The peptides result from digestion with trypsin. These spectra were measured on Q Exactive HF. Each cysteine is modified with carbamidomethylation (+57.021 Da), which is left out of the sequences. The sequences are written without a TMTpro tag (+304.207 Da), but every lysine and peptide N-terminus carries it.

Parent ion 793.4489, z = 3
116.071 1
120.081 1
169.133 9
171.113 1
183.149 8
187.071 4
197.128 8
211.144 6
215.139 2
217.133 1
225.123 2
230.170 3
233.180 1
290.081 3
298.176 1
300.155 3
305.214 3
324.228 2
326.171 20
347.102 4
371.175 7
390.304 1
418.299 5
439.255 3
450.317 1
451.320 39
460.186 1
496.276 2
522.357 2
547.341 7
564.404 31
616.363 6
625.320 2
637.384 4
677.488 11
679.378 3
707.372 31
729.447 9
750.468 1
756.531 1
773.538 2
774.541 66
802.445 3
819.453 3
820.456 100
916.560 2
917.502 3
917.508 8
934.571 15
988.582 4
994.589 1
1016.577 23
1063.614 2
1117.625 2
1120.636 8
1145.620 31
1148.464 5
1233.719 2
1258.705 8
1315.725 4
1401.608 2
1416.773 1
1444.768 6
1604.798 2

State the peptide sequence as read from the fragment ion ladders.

Precursor: m/z 793.4489; charge: 3+; neutral mass: 2377.325 Da.

y series, read from the C-terminus, starting from water plus a proton (19.018):
y1 451.320: +432.302 = K(+304.21)
y2 564.404: +113.084 = L/I
y3 677.488: +113.084 = L/I
y4 774.541: +97.053 = P
y5 934.571: +160.030 = C(+57.02)
y6 1063.614: +129.043 = E
y7 1120.636: +57.022 = G
y8 1233.719: +113.083 = L/I
Difference between MH+ and the last y ion: 1144.61 = an unresolved gap

Here is the b series, read from the N-terminus and starting from a proton (1.007):
b1 418.299: +417.292 = L/I with the terminal +304.21
b2 547.341: +129.042 = E
b3 707.372: +160.031 = C(+57.02)
b4 820.456: +113.084 = L/I
b5 917.508: +97.052 = P
b6 1016.577: +99.069 = V
b7 1145.620: +129.043 = E
b8 1258.705: +113.085 = L/I
b9 1315.725: +57.020 = G
b10 1444.768: +129.043 = E
b11 1604.798: +160.030 = C(+57.02)

Assigned peptide LECLPVELGECPLLK, theoretical mass 2377.325 Da. These steps cannot tell L from I.

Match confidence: 99%
Explained peaks:
820.46 b4
774.54 y4
451.32 y1
707.37 b3
1145.62 b7
564.40 y2
1016.58 b6
326.17 internal PVE
934.57 y5
677.49 y3
169.13 internal PV-CO
183.15 internal LP-CO
1120.64 y7
197.13 internal PV
1258.71 b8
917.51 b5
547.34 b2
371.18 internal CLP
211.14 internal LP
1444.77 b10
418.30 b1
1315.73 b9
988.58 a6
347.10 internal GEC
187.07 internal GE
802.45 b4-H2O
679.38 a3
300.16 internal ELG
439.26 internal LPVE
305.21 cleaved tag
290.08 internal EC
1063.61 y6
1117.63 a7
625.32 internal PVELGE
1233.72 y8
1604.80 b11
496.28 internal PVELG
324.23 internal PLL
171.11 internal LG
756.53 y4-H2O
460.19 internal LGEC
1416.77 a10
390.30 a1